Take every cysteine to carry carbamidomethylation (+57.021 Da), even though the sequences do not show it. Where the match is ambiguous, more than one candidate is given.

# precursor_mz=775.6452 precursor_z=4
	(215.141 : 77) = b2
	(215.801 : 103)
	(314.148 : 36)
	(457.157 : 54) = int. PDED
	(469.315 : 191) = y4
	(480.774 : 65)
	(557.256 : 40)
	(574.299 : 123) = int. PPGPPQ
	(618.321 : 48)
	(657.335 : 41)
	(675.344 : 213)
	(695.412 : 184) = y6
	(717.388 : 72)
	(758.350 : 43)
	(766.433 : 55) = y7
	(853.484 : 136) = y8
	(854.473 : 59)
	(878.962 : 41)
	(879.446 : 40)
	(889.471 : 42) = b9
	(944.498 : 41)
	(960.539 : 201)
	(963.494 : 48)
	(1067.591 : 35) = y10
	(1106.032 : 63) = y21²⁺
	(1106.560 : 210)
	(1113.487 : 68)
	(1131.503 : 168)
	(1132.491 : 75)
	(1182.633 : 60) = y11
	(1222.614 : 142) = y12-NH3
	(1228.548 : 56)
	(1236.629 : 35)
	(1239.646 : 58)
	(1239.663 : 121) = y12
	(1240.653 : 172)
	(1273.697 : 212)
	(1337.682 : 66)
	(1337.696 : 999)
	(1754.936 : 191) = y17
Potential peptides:
#1 TIPPGPPQTPDEDPFSALGDTLSAPEPPKK (fairly high, 90%)
Backbone bonds with an ion: 10 of 29
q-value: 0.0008
Source protein: Calpastatin (cast, A0A8M3ALB2)
Protein positions: 504-533

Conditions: Source organism: Danio rerio. Conditions of this sample: material: regenerating mandible tissue. The sample was digested using trypsin. These spectra were measured on Q Exactive HF. Fragment m/z values are singly charged equivalents where a charge could be assigned, and as recorded otherwise.